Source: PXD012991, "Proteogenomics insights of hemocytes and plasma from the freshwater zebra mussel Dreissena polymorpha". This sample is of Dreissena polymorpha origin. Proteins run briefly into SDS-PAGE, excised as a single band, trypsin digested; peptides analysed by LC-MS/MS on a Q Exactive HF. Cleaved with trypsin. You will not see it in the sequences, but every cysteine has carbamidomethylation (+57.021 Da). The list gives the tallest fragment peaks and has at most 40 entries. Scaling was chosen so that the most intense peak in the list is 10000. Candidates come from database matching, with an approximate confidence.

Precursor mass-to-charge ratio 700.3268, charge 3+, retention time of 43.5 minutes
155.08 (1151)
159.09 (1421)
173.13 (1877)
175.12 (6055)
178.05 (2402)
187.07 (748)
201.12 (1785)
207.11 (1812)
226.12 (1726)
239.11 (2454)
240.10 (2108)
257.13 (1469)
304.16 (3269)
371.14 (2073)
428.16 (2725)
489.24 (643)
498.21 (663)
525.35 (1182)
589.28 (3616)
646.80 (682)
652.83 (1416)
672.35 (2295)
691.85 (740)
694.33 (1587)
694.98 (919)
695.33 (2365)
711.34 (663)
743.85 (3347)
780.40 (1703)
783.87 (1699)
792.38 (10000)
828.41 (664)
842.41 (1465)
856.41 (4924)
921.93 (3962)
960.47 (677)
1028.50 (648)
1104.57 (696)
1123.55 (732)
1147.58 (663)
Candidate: QQMGAPPPDSLMRQEEER
Reliability: firm, 99%
Alternative assignments: none close
Mods: none; Monoisotopic mass: 2097.9572 Da; Explained intensity: 73%; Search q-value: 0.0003; Observed mass: 2097.959 Da; Residues whose order the peaks leave open: G4-A5, S10-E16
What each peak is: 173.13 [SL-CO internal], 175.12 [y1], 201.12 [SL internal], 226.12 [GAP internal], 239.11 [b2-H2O], 240.10 [b2-NH3], 257.13 [b2], 304.16 [y2], 371.14 [b3-NH3], 428.16 [b4-NH3], 498.21 [b5-H2O], 589.28 [y9 2+], 646.80 [y10 2+], 694.33 [precursor-H2O 3+], 695.33 [y11 2+], 743.85 [y12 2+], 783.87 [y13-NH3 2+], 792.38 [y13 2+], 828.41 [y6-H2O], 856.41 [y15 2+], 921.93 [y16 2+]